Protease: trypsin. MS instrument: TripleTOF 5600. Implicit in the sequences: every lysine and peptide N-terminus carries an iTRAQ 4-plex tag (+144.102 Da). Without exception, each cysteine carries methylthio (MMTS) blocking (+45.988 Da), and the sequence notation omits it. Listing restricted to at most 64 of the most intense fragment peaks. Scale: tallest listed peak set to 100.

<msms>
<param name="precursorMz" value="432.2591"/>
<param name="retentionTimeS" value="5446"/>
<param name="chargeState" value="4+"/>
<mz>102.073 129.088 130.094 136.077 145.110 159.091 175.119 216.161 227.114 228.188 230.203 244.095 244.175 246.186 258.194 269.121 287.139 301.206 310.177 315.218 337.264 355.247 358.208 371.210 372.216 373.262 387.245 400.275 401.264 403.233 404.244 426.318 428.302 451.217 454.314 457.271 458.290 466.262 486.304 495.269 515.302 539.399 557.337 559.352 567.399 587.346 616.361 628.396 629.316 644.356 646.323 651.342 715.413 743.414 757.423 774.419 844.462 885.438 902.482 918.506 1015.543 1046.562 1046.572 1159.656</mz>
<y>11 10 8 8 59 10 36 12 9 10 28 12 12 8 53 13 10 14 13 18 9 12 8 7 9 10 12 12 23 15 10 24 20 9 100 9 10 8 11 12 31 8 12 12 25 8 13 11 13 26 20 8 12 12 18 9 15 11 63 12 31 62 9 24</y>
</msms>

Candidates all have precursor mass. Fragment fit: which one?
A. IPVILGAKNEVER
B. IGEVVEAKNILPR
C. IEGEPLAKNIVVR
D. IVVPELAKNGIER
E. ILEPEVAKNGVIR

A fits best. Series b and y, matched ions: 10 for A, 3 for B, 3 for C, 4 for D and 2 for E.

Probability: 99%
Fragment assignments:
- y1, 175.119
- y3, 403.233
- y5, 646.323
- y6, 918.506
- y8, 1046.572
- y9, 1159.656
- b1, 258.194
- b2, 355.247
- b3, 454.314
- b4, 567.399
- y2-NH3, 287.139
- a1, 230.203
- a3, 426.318
- int GAK, 401.264
- int GAKN, 515.302
- intact tag, 145.110